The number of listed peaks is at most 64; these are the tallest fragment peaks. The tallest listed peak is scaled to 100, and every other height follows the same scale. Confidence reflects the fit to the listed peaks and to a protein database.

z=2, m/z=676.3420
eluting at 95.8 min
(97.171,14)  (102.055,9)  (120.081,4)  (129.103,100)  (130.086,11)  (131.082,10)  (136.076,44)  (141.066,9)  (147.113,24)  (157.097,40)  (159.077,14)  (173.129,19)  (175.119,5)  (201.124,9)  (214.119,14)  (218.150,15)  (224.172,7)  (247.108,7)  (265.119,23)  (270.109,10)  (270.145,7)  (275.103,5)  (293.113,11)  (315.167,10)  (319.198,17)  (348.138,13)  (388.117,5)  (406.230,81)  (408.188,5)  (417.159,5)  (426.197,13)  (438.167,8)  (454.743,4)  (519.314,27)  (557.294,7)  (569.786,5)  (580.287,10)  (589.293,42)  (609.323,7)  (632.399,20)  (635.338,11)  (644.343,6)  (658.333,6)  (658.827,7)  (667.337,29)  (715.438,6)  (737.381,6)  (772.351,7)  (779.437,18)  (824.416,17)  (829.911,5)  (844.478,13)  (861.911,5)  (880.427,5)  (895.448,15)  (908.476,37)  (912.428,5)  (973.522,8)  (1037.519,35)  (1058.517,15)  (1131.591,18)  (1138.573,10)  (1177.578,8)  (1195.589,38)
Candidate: GVGTEEM(+15.99)LISTAK (secure, 99%)
Formula: C56H98N14O22S
Precursor mass error: -0.5 ppm
Intensity explained: 69%
Cleavages seen: 11 of 12
Protein: Rhea, isoform B (rhea, Q9VSL8)
Protein positions: 2424-2436
Organism: Drosophila melanogaster
Residues whose order the peaks leave open: G1-V2
Peak labels:
(97.171,14) [none]  (102.055,9) [immonium E]  (120.081,4) [none]  (129.103,100) [a2]  (130.086,11) [y1-17]  (131.082,10) [int GT-28]  (136.076,44) [none]  (141.066,9) [int GT-18]  (147.113,24) [y1]  (157.097,40) [b2]  (159.077,14) [int GT]  (173.129,19) [none]  (175.119,5) [none]  (201.124,9) [y2-17]  (214.119,14) [b3]  (218.150,15) [y2]  (224.172,7) [none]  (247.108,7) [none]  (265.119,23) [none]  (270.109,10) [none]  (270.145,7) [none]  (275.103,5) [none]  (293.113,11) [none]  (315.167,10) [b4]  (319.198,17) [y3]  (348.138,13) [none]  (388.117,5) [none]  (406.230,81) [y4]  (408.188,5) [none]  (417.159,5) [int GTEE]  (426.197,13) [b5-18]  (438.167,8) [none]  (454.743,4) [y8(2+)]  (519.314,27) [y5]  (557.294,7) [none]  (569.786,5) [y10(2+)]  (580.287,10) [none]  (589.293,42) [y11-18(2+)]  (609.323,7) [none]  (632.399,20) [y6]  (635.338,11) [none]  (644.343,6) [p-64(2+)]  (658.333,6) [none]  (658.827,7) [none]  (667.337,29) [p-18(2+)]  (715.438,6) [y7-64]  (737.381,6) [none]  (772.351,7) [none]  (779.437,18) [y7]  (824.416,17) [none]  (829.911,5) [none]  (844.478,13) [y8-64]  (861.911,5) [none]  (880.427,5) [none]  (895.448,15) [none]  (908.476,37) [y8]  (912.428,5) [none]  (973.522,8) [y9-64]  (1037.519,35) [y9]  (1058.517,15) [none]  (1131.591,18) [y11-64]  (1138.573,10) [y10]  (1177.578,8) [y11-18]  (1195.589,38) [y11]

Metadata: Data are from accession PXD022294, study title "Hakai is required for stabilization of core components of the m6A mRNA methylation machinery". The origin of the sample is Drosophila melanogaster. The proteins were cleaved with trypsin. The instrument in this experiment was Q Exactive Plus; ions were fragmented by HCD.